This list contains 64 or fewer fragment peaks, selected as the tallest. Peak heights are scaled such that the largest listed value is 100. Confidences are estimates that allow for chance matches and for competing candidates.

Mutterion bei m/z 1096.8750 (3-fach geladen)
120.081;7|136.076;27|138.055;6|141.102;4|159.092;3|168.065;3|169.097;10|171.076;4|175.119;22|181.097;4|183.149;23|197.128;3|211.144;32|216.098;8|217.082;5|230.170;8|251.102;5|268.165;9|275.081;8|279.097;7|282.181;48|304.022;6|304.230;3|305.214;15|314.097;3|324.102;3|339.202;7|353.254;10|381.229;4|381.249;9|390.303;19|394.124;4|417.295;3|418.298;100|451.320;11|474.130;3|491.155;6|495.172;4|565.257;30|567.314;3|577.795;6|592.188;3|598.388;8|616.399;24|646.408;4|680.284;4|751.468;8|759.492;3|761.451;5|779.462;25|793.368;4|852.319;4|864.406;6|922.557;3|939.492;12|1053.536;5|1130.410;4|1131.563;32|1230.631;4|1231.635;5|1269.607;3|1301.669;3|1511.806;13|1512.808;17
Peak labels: 175.119 [y1]; 565.257 [y5]; 680.284 [y6]; 793.368 [y7]; 864.406 [y8]; 1131.563 [y11]; 1230.631 [y12]; 1301.669 [y13]; 1511.806 [y15]; 418.298 [b1]; 616.399 [b3]; 779.462 [b4]; 939.492 [b5]; 1053.536 [b6]; 1269.607 [b8]; 598.388 [b3-H2O]; 761.451 [b4-H2O]; 390.303 [a1]; 751.468 [a4]; 141.102 [internal PA-CO]; 169.097 [internal PA]; 183.149 [internal PL-CO]; 197.128 [internal VP]; 211.144 [internal PL]; 216.098 [internal NT]; 217.082 [internal TD]; 251.102 [internal DY-CO]; 268.165 [internal AVP]; 275.081 [internal C(cam)N]; 279.097 [internal DY]; 282.181 [internal PLA]; 324.102 [internal YC(cam)]; 339.202 [internal AVPA]; 381.249 [internal VPLA]; 394.124 [internal DYD]; 491.155 [internal C(cam)NTD]; 495.172 [internal TDYD]; 567.314 [internal PAVALD]; 136.076 [Y immonium]; 305.214 [whole tag]; 1231.635 [y12 iso1]; 1512.808 [y15 iso1]
Matches:
- (tmtpro)-LPTYC(cam)NTDYDMVPLAVPAVALDSSTDR (99%)
Formula: C137[13C]7H227N33[15N]2O48S2
Calculated mass: 3287.6015 Da
Stretches of unproven order: P2-T3, T7-D8, Y9-V12, P13-L14, P17-V19, S23-D26

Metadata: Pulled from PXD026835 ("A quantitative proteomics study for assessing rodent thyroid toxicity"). The sample originates from Rattus norvegicus. Sample conditions: strain: Wistar (RjHan:WI), male; material: liver; fraction: 2. Enzyme: trypsin. The spectra come from Q Exactive HF, and fragmentation was by HCD.